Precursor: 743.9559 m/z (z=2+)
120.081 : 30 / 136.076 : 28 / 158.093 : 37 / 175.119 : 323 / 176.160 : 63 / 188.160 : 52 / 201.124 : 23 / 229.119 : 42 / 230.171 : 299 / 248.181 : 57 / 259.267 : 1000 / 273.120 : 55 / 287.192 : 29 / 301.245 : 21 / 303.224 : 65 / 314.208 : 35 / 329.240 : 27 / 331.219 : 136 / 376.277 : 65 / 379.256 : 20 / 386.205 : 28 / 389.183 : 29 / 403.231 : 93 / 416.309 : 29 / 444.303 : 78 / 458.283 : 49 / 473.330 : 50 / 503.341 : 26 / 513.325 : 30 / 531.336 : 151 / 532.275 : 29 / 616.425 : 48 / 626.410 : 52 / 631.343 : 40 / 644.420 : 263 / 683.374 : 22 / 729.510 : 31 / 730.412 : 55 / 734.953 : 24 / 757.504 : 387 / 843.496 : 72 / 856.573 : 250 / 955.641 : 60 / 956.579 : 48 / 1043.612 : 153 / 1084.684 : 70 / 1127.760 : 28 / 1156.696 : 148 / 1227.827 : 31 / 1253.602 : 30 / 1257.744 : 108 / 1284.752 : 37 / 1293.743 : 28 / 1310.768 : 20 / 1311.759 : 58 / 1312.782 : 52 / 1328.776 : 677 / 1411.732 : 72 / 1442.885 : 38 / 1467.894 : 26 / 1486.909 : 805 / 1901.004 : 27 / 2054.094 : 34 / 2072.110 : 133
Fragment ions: y1 +R (175.119), y3 +LD (403.231), y4 +E (532.275), y5 +V (631.343), y6 +V (730.412), y7 +L (843.496), y8 +L (956.579), y9 +S (1043.612), y10 +L (1156.696), b1 +[TMT6plex]-T (331.219), b2 +L (444.303), b3 +S (531.336), b4 +L (644.420), b5 +L (757.504), b6 +V (856.573), b7 +V (955.641), b8 +E (1084.684), y1-NH3 (158.093), y2-NH3 (273.120), y3-NH3 (386.205), b3-H2O (513.325), b4-H2O (626.410), a1 (303.224), a2 (416.309), a3 (503.341), a4 (616.425), a5 (729.510), precursor-H2O++ (734.953), precursor (1486.909), int(LSL) (314.208), whole tag (230.171)
Putative peptide: [TMT6plex]-TLSLLVVELDR
Confidence: high, 99%
Mods: a TMT 6/10/11-plex tag on the N-terminus
Molecular formula: C64[13C]4H120N15[15N]O20
Error: +0.2 ppm
Share of listed intensity explained: 57%
From protein: Small ribosomal subunit protein bS1 homolog (ypfD, P38494)
Species: Bacillus subtilis
Neutral mass: 1485.897 Da
Residues the ladder does not order: L9-D10

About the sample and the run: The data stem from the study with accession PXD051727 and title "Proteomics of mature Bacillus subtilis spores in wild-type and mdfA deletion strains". The sample under study is from Bacillus subtilis PY79. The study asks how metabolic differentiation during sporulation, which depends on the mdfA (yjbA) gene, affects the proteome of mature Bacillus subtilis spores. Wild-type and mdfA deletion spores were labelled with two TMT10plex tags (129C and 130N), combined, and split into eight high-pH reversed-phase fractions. The sample: strain: PY79; material: mature spores; extract: high pH reversed-phase peptide fraction; fraction: 5. Digested with trypsin. Tandem mass spectra were obtained on Orbitrap Fusion.